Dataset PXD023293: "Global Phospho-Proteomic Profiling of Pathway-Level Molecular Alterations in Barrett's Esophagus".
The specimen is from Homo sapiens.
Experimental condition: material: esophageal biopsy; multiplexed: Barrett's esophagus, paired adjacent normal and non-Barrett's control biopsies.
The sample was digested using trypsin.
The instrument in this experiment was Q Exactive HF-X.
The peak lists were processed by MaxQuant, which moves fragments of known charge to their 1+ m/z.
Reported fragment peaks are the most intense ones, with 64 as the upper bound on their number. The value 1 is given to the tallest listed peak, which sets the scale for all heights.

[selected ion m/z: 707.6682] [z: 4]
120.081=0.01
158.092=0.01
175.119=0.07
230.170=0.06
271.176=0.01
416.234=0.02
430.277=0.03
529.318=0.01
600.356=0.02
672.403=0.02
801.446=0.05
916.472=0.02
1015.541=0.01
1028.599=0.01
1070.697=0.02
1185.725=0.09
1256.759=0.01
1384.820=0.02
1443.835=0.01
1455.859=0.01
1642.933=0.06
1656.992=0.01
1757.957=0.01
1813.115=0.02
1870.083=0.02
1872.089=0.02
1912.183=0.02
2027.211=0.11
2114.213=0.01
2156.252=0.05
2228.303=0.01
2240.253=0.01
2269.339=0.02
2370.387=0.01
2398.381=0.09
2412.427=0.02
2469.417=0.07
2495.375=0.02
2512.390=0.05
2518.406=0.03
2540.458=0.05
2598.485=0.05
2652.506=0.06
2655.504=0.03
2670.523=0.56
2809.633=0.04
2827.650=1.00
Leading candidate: [TMT6plex]-GELALK[TMT6plex]DAQAK[TMT6plex]VDELEAALR
Match confidence: 0.99
Formula: C116[13C]12H218N29[15N]3O38
Calculated mass: 2826.6423 Da
Matched intensity: 69%
Bonds covered: 17 of 19
Neutral mass: 2826.644 Da
Order taken from the database: G1-E2, L5-K6
Peak assignments:
* 175.119 = y1
* 430.277 = y4
* 672.403 = y6
* 801.446 = y7
* 916.472 = y8
* 1015.541 = y9
* 1443.835 = y11
* 1642.933 = y13
* 1757.957 = y14
* 2228.303 = y16
* 2412.427 = y18
* 416.234 = b2
* 529.318 = b3
* 600.356 = b4
* 1070.697 = b6
* 1185.725 = b7
* 1256.759 = b8
* 1384.820 = b9
* 1455.859 = b10
* 1813.115 = b11
* 1912.183 = b12
* 2027.211 = b13
* 2156.252 = b14
* 2269.339 = b15
* 2398.381 = b16
* 2469.417 = b17
* 2540.458 = b18
* 158.092 = y1-17
* 271.176 = y2-17
* 2370.387 = a16
* 2827.650 = precursor
* 230.170 = tag ion